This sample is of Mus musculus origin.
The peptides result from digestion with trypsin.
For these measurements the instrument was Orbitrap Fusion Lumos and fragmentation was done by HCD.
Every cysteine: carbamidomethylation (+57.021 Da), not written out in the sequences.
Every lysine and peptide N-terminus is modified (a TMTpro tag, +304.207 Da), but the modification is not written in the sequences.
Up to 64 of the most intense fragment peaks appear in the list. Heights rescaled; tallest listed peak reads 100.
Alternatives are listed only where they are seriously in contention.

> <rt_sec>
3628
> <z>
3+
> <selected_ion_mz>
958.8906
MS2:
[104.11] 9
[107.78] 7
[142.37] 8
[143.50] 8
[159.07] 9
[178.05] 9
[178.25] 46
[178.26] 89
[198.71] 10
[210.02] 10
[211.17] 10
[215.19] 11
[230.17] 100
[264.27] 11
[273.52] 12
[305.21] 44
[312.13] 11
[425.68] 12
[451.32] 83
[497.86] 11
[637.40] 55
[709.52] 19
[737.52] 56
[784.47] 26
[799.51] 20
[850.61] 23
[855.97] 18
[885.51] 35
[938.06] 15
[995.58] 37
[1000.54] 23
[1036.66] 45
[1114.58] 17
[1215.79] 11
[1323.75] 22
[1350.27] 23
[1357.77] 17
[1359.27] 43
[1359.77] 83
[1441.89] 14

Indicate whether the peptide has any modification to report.
No.

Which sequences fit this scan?
1. KIADEKYNDTFWK	very strong, 99%

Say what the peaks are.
{"y1": 451.32, "y2": 637.40, "y3": 784.47, "y4": 885.51, "y5": 1000.54, "y6": 1114.58, "b1": 737.52, "b2": 850.61, "b4": 1036.66, "b6²⁺": 799.51, "b8²⁺": 938.06, "b9²⁺": 995.58, "a1": 709.52, "intact tag": 305.21}